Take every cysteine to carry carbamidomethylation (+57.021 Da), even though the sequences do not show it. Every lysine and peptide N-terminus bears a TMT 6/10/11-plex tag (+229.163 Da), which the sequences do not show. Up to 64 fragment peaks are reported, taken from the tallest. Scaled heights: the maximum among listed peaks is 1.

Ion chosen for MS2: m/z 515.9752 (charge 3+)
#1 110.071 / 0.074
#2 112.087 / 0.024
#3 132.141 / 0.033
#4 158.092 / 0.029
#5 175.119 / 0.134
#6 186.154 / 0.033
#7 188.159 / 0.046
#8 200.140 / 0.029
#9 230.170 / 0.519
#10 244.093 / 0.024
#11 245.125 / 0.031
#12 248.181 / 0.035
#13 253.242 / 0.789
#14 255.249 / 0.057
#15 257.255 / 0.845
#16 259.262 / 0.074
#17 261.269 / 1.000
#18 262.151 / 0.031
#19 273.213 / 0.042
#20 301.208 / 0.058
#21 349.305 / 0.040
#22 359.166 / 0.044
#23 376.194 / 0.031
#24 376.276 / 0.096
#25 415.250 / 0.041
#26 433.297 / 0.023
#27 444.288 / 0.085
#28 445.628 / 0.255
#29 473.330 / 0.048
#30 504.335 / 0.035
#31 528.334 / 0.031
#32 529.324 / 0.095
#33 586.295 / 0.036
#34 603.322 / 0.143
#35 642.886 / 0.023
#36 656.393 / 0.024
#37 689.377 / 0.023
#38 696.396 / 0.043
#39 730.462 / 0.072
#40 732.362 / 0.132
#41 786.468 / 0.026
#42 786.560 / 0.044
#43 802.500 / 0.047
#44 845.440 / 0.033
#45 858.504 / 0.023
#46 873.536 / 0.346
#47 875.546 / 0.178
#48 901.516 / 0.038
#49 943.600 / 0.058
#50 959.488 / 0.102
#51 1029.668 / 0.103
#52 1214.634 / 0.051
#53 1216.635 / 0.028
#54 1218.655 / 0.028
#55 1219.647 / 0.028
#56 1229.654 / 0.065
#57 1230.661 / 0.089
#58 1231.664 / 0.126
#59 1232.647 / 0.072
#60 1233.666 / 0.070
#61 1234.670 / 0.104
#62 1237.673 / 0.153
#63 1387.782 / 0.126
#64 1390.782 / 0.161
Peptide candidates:
* KNIENINSR, probability 90%
Mods: only the fixed ones
Chemical formula: C60[13C]8H118N18[15N]2O20
Theoretical neutral mass: 1544.9040 Da
Mass error: -0.2 ppm
Share of listed intensity explained: 21%
Bonds covered: 8 of 8
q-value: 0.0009
Taxon: Mytilus galloprovincialis
Measured neutral mass: 1544.904 Da
Fragment assignments:
#1 110.071 / 0.074 [n/a]
#2 112.087 / 0.024 [imm. R-17]
#3 132.141 / 0.033 [n/a]
#4 158.092 / 0.029 [y1-17]
#5 175.119 / 0.134 [y1]
#6 186.154 / 0.033 [n/a]
#7 188.159 / 0.046 [n/a]
#8 200.140 / 0.029 [n/a]
#9 230.170 / 0.519 [whole tag]
#10 244.093 / 0.024 [n/a]
#11 245.125 / 0.031 [y2-17]
#12 248.181 / 0.035 [n/a]
#13 253.242 / 0.789 [n/a]
#14 255.249 / 0.057 [n/a]
#15 257.255 / 0.845 [n/a]
#16 259.262 / 0.074 [n/a]
#17 261.269 / 1.000 [n/a]
#18 262.151 / 0.031 [y2]
#19 273.213 / 0.042 [n/a]
#20 301.208 / 0.058 [n/a]
#21 349.305 / 0.040 [n/a]
#22 359.166 / 0.044 [y3-17]
#23 376.194 / 0.031 [y3]
#24 376.276 / 0.096 [n/a]
#25 415.250 / 0.041 [n/a]
#26 433.297 / 0.023 [n/a]
#27 444.288 / 0.085 [n/a]
#28 445.628 / 0.255 [n/a]
#29 473.330 / 0.048 [n/a]
#30 504.335 / 0.035 [n/a]
#31 528.334 / 0.031 [n/a]
#32 529.324 / 0.095 [b5^2]
#33 586.295 / 0.036 [y5-17]
#34 603.322 / 0.143 [y5]
#35 642.886 / 0.023 [b7^2]
#36 656.393 / 0.024 [n/a]
#37 689.377 / 0.023 [n/a]
#38 696.396 / 0.043 [n/a]
#39 730.462 / 0.072 [n/a]
#40 732.362 / 0.132 [y6]
#41 786.468 / 0.026 [n/a]
#42 786.560 / 0.044 [a3]
#43 802.500 / 0.047 [n/a]
#44 845.440 / 0.033 [y7]
#45 858.504 / 0.023 [n/a]
#46 873.536 / 0.346 [n/a]
#47 875.546 / 0.178 [n/a]
#48 901.516 / 0.038 [n/a]
#49 943.600 / 0.058 [b4]
#50 959.488 / 0.102 [y8]
#51 1029.668 / 0.103 [n/a]
#52 1214.634 / 0.051 [n/a]
#53 1216.635 / 0.028 [n/a]
#54 1218.655 / 0.028 [n/a]
#55 1219.647 / 0.028 [n/a]
#56 1229.654 / 0.065 [n/a]
#57 1230.661 / 0.089 [n/a]
#58 1231.664 / 0.126 [n/a]
#59 1232.647 / 0.072 [n/a]
#60 1233.666 / 0.070 [n/a]
#61 1234.670 / 0.104 [n/a]
#62 1237.673 / 0.153 [n/a]
#63 1387.782 / 0.126 [n/a]
#64 1390.782 / 0.161 [n/a]

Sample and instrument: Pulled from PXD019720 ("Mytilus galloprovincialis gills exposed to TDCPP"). The biological material was derived from Mytilus galloprovincialis. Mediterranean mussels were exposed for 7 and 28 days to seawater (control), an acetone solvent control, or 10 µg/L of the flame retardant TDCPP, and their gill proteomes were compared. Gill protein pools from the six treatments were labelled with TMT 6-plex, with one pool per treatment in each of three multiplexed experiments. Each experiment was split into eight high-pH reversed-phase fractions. Proteolysis was carried out with trypsin. Data acquired on LTQ Orbitrap Elite.